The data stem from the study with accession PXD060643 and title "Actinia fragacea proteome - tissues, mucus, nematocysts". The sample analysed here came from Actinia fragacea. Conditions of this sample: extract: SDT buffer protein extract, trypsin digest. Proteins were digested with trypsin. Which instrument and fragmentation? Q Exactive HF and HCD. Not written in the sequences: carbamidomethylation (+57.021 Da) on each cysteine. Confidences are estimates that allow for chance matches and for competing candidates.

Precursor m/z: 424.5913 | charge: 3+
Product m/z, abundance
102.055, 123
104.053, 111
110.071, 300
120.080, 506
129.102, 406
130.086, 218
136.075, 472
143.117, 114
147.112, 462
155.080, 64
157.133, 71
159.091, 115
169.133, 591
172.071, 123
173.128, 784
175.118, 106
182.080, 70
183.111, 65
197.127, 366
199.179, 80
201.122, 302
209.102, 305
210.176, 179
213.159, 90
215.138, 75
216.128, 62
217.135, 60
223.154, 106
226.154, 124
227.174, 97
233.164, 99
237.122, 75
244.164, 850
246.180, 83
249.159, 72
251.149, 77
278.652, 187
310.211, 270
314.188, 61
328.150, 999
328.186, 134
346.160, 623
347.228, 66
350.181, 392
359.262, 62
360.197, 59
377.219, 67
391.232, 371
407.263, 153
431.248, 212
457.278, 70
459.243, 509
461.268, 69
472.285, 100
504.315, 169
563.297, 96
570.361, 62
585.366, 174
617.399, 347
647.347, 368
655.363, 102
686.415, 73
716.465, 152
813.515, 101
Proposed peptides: {"HAHIPVIIFPK": "99%"}
Mods: none
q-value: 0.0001
Neutral mass: 1270.752 Da
Cleavage: one end was not made by the enzyme
Ion assignments: Imm-H (110.07) | Imm-F (120.08) | y1-H2O (129.10) | y1-NH3 (130.09) | y1 (147.11) | internal PV-CO (169.13) | internal PV (197.13) | internal II-CO (199.18) | b2 (209.10) | internal VI (213.16) | internal HI-CO (223.15) | y2-H2O (226.15) | internal II (227.17) | y2 (244.16) | internal HI (251.15) | b5 2+ (278.65) | internal IPV (310.21) | b3-H2O (328.15) | b6 2+ (328.19) | b3 (346.16) | y3 (391.23) | y7 2+ (407.26) | a4 (431.25) | b4 (459.24) | y4 (504.32) | internal PVIIF (570.36) | y5 (617.40) | b6 (655.36) | y6 (716.47) | y7 (813.52)